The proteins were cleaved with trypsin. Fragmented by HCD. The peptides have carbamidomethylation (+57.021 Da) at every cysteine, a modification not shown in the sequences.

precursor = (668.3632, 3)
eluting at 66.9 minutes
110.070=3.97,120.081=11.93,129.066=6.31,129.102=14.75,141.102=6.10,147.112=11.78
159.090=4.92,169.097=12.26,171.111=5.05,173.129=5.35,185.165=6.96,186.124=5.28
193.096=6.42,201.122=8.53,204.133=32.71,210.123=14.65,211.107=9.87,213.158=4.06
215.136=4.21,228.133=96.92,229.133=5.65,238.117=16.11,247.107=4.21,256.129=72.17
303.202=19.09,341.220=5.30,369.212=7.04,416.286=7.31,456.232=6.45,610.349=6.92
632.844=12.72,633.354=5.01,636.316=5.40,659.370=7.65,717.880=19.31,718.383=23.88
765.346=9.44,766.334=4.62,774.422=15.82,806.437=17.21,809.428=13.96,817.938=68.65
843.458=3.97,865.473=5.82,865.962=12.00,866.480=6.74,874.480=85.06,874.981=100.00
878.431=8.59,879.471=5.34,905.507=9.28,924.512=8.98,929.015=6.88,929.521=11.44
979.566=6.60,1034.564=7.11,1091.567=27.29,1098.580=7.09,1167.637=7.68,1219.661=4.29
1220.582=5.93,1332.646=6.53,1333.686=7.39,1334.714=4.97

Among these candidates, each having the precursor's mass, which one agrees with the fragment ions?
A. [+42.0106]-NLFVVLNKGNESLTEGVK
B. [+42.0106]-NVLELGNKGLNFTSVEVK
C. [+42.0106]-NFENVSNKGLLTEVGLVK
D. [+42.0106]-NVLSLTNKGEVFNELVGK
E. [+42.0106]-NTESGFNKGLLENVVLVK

D = [+42.0106]-NVLSLTNKGEVFNELVGK. The matched b and y ions number 3 for A, 7 for B, 3 for C, 16 for D and 3 for E.

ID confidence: 0.99
Labelled peaks: y1 (147.112) | y2 (204.133) | y3 (303.202) | y4 (416.286) | y6 (659.370) | y7 (806.437) | y8 (905.507) | y10 (1091.567) | y11 (1219.661) | y13++ (717.880) | y14++ (774.422) | y15++ (817.938) | y16++ (874.480) | b2 (256.129) | b3 (369.212) | b10 (1098.580) | y1-H2O (129.102) | y2-H2O (186.124) | y15-NH3++ (809.428) | y16-H2O++ (865.473) | y16-NH3++ (865.962) | b2-H2O (238.117) | a1 (129.066) | a2 (228.133) | a3 (341.220) | internal LS-CO (173.129) | internal VL-CO (185.165) | internal LS (201.122) | internal VL (213.158) | internal LT (215.136) | imm F (120.081) | y13++ iso1 (718.383) | y16++ iso1 (874.981)